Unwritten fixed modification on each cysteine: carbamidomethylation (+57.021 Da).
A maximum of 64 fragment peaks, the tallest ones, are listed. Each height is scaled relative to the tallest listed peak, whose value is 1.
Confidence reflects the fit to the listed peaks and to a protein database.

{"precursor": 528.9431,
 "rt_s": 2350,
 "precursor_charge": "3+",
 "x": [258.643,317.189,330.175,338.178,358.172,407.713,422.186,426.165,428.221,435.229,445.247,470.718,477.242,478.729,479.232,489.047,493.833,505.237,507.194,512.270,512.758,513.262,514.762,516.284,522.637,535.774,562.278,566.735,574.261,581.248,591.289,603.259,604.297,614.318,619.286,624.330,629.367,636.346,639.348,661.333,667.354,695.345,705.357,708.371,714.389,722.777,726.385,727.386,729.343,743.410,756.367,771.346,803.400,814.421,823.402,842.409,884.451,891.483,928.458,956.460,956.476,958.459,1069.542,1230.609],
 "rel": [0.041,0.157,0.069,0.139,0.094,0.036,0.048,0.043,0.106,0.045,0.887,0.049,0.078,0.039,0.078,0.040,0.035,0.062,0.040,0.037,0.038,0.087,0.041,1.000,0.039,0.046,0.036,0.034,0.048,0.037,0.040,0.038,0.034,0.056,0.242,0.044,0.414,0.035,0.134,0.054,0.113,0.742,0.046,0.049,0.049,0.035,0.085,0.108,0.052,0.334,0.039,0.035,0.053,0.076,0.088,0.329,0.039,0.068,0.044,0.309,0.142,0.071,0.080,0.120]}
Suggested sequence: SLHPPYFNLAQAAR, 99%
Modified residues: none | Molecular formula: C73H109N21O19 | Calculated monoisotopic mass: 1583.8209 Da | Precursor error: -8.4 ppm | Matched intensity: 72% | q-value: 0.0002 | From protein: Laminin subunit alpha-3 (Lama3, Q61789) | Protein's organism: Mus musculus | Precursor neutral mass: 1583.807 Da | Order not shown by the fragments: S1-H3, P5-Y6, A12-R14
Annotation: y3 (317.189); y4 (445.247); y5 (516.284); y5^2 (258.643); y6 (629.367); y7 (743.410); y11^2 (624.330); b3 (338.178); b4 (435.229); b6 (695.345); b7 (842.409); b8 (956.460); b8^2 (478.729); b9 (1069.542); y4-NH3 (428.221); y7-NH3 (726.385); y11-NH3 (1230.609); b10-NH3^2 (562.278); b12-H2O^2 (661.333); a6 (667.354); a7 (814.421); a8 (928.458); internal PPY (358.172); internal PPYF (505.237); internal PPYFN (619.286)

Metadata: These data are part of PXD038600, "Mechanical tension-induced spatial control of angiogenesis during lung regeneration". Derived from Mus musculus. The study asks how altered mechanical forces after unilateral pneumonectomy spatially control blood vessel formation during mouse lung regrowth. Extracellular matrix was isolated from proximal and peripheral lung regions of sham-operated and pneumonectomy-treated mice (three each) and profiled by proteomics. Experimental condition: strain: C57BL/6; material: lung; extract: extracellular matrix. Proteins were subjected to digestion with trypsin. Instrument for these spectra: Q Exactive HF.